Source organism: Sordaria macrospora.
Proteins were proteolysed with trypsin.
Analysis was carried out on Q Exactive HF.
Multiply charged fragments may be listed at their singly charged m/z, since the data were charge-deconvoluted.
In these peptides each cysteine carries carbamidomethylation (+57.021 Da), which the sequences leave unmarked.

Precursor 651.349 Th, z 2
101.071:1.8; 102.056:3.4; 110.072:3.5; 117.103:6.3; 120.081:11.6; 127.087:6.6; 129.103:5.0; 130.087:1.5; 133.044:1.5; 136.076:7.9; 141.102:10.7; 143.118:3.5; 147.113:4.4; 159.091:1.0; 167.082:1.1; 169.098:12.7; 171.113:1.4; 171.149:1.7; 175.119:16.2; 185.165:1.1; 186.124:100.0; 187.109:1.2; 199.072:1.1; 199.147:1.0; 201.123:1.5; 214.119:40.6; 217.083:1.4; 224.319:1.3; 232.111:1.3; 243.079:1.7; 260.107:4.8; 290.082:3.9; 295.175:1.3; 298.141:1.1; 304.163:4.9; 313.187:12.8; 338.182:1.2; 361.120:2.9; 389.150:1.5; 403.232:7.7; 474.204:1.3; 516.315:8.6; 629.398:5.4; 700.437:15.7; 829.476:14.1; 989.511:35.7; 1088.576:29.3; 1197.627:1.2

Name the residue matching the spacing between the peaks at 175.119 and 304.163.
The residue matching the gap of 129.044 is glutamate (E), residue mass 129.043.

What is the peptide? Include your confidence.
NVVCEALLVER - 99%

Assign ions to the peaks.
175.12 → y1
304.16 → y2
403.23 → y3
516.32 → y4
629.40 → y5
700.44 → y6
829.48 → y7
989.51 → y8
1088.58 → y9
214.12 → b2
313.19 → b3
295.18 → b3-H2O
186.12 → a2
171.15 → int. VV-CO
199.15 → int. VV
232.11 → int. VC-CO
260.11 → int. VC
290.08 → int. CE
361.12 → int. CEA
389.15 → int. VCE
474.20 → int. CEAL
102.06 → imm E
133.04 → imm C(cam)

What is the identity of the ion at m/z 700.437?
Ion y6 is the peak at m/z 700.437: the last 6 residues (ALLVER), charge 1+.

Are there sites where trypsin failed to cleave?
No missed cleavages.

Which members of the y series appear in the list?
y1, y2, y3, y4, y5, y6, y7, y8 and y9.

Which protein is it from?
Nucleolar GTP-binding protein 1 (SMACR_01700, A0A8S8ZYM8), residues 331 to 341.